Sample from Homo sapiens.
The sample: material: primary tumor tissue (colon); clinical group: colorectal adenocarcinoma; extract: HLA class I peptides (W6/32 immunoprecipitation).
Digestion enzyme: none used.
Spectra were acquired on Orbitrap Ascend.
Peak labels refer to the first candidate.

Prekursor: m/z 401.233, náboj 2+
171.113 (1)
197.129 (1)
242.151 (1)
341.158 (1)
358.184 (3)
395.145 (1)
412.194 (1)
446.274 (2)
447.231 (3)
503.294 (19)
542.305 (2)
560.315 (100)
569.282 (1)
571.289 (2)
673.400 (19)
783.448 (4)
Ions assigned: y4 = 446.274 | y5 +G = 503.294 | y6 +G = 560.315 | y7 +L = 673.400 | b3 +GAL = 242.151 | y6-H2O = 542.305 | int LG = 171.113 | int GGSR = 358.184
Best hit: GALGGSRAL - low; else QLGSRAGL - very low; else QLGGRLAS - very low; else QLGGLRSA - very low
More than one sequence is compatible with the scan.
Observed mass: 800.451 Da